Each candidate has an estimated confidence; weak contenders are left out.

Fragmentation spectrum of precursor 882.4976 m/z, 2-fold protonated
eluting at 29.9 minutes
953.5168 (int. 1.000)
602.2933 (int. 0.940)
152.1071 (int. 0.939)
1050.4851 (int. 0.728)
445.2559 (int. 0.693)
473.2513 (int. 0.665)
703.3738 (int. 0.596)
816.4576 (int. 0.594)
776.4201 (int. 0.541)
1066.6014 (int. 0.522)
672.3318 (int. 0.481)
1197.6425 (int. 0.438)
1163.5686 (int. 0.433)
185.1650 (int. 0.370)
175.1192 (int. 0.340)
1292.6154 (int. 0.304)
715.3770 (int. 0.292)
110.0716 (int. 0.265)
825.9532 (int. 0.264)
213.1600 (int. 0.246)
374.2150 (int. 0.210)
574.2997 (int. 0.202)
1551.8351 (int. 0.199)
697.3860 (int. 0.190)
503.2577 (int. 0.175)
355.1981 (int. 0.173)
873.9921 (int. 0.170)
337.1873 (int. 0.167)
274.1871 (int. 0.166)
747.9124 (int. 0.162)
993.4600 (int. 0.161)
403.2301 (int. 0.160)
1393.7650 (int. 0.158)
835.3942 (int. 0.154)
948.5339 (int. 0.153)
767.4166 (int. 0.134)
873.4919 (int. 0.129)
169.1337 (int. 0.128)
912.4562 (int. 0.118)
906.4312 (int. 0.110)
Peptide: IVGTK[Crotonyl]MLHLTVEQAR
Reliability: 99%
Modifications: crotonylation on K5; Theoretical neutral mass: 1762.9764 Da; Error: +2.4 ppm; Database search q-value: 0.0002; Species: Escherichia coli
Peak annotations: 175.1192 is y1+ | 374.2150 is y3+ | 503.2577 is y4+ | 703.3738 is y6+ | 816.4576 is y7+ | 953.5168 is y8+ | 1066.6014 is y9+ | 1197.6425 is y10+ | 1393.7650 is y11+ | 697.3860 is y11++ | 747.9124 is y12++ | 1551.8351 is y13+ | 776.4201 is y13++ | 825.9532 is y14++ | 213.1600 is b2+ | 948.5339 is b8+ | 767.4166 is y13-H2O++ | 185.1650 is a2+ | 873.4919 is precursor-H2O++ | 337.1873 is int. GTK[Crotonyl]-H2O | 355.1981 is int. GTK[Crotonyl] | 110.0716 is immonium H | 873.9921 is precursor-H2O++ isotope

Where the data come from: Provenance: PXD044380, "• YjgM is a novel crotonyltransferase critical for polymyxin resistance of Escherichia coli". The sample derives from Escherichia coli. The sample: material: whole-cell protein; genotype: wild type; extract: crotonyl-lysine peptide enrichment. The proteins underwent trypsin digestion. Setup: Q Exactive, HCD.